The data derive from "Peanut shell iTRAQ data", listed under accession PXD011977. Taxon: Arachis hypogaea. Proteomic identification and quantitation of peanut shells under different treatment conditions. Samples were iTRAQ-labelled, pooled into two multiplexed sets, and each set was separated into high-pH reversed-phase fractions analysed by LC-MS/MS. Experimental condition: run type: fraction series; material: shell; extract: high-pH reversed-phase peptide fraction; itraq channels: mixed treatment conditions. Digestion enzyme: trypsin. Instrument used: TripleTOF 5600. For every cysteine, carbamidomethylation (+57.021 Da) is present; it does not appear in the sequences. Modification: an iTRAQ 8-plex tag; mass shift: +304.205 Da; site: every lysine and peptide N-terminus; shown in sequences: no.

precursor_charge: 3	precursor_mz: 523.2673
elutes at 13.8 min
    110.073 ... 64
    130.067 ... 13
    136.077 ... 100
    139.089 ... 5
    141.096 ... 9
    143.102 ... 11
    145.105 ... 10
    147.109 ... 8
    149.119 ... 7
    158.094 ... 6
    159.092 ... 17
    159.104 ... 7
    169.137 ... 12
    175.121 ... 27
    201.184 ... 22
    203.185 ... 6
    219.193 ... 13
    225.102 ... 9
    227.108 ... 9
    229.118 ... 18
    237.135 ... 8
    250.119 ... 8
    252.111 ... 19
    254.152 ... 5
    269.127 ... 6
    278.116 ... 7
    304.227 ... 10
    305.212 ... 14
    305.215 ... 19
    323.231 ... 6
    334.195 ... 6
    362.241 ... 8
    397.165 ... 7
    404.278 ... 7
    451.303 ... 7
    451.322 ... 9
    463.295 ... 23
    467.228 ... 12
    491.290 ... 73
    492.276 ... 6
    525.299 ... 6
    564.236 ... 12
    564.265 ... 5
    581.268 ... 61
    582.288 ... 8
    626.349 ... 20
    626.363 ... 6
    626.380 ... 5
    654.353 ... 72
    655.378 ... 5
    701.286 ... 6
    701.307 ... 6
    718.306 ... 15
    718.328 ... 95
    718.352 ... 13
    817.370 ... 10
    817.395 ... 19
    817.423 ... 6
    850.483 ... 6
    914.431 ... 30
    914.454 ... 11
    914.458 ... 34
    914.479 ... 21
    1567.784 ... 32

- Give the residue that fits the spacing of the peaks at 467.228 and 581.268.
  Gap: 114.040 | Match: asparagine (N) | Residue mass: 114.043

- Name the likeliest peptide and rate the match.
  WYPVHNYER
Match confidence: 0.99

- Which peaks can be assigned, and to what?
  110.073  imm. H
136.077  imm. Y
158.094  y1-17
159.092  imm. W
175.121  y1
237.135  int VH
250.119  int NY-28
252.111  int HN
278.116  int NY
305.212  intact tag
463.295  a1
467.228  y3
491.290  b1
564.236  y4-17
581.268  y4
626.363  a2
654.353  b2
701.307  y5-17
718.328  y5
817.395  y6
850.483  b4
914.454  y7

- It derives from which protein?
  Uncharacterized protein (Ahy_A05g023777, A0A445D4P0), residues 44 to 52.

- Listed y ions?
  y1, y3, y4, y5, y6 and y7.

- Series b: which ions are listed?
  b1, b2 and b4.